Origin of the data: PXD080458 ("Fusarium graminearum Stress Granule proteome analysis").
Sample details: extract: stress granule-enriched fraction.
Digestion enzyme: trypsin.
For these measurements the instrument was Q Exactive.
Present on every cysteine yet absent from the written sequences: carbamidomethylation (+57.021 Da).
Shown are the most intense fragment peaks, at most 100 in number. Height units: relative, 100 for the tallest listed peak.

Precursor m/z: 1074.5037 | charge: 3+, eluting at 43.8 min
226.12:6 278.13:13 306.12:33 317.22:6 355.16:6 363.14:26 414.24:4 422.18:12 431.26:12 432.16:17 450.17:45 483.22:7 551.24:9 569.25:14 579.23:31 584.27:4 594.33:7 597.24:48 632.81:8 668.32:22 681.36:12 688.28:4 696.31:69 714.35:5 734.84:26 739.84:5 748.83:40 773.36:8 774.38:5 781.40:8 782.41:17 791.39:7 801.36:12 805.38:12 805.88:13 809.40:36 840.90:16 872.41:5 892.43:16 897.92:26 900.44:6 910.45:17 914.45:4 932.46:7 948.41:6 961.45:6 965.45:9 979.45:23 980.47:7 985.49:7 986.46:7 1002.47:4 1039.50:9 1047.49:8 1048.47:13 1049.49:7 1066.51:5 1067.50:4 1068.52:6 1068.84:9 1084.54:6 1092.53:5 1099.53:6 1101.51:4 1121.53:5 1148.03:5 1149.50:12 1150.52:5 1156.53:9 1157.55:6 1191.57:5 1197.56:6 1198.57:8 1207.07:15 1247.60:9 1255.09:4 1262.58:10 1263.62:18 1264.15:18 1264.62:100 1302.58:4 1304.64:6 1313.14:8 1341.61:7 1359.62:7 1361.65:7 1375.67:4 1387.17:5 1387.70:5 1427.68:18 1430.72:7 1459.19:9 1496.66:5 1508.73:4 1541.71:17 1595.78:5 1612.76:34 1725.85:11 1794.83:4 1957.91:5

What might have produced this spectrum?
[Gln->pyro-Glu]-QGHGSFVITSSMSGHIANYPQEQTSYNVAK
How sure: 99%

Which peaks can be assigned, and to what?
1264.62 y11 | 696.31 b7 | 597.24 b6 | 450.17 b5 | 748.83 b15++ | 809.40 b8 | 1612.76 y14 | 306.12 b3 | 579.23 b6-H2O | 897.92 b18++ | 363.14 b4 | 979.45 b19++ | 668.32 a7 | 1263.62 y23++ | 1427.68 y12 | 782.41 y7 | 1541.71 y13 | 432.16 b5-H2O | 910.45 b9 | 892.43 b9-H2O | 840.90 b17++ | 1207.07 y22++ | 569.25 a6 | 278.13 a3 | 805.88 b16++ M+1 | 431.26 y4 | 422.18 a5 | 805.38 b16++ | 681.36 y6 | 1725.85 y15 | 1262.58 b24-NH3++ | 1039.50 y9 | 1156.53 b22++ | 1247.60 y11-NH3 | 1068.84 p-NH3+++ | 781.40 a8 | 1313.14 y24++ | 632.81 y11++ | 1359.62 b14 | 1341.61 b14-H2O | 594.33 y5 | 791.39 b8-H2O | 483.22 int PQEQ | 317.22 y3 | 355.16 int PQE | 226.12 int PQ | 1304.64 y24-NH3++ | 1068.52 p-H2O+++ | 1066.51 b11-H2O | 714.35 y12++ | 1957.91 b19 | 1496.66 b15 | 739.84 b15-H2O++ | 1302.58 b13 | 1794.83 b18 | 1255.09 y23-NH3++ | 414.24 y4-NH3 | 584.27 int PQEQT

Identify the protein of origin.
Mannitol dehydrogenase (FUG_LOCUS170439, Q86ZP3, Gibberella zeae), residues 149 to 178.

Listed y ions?
y3, y4, y5, y6, y7, y9, y11, y12, y13, y14, y15, y22, y23 and y24.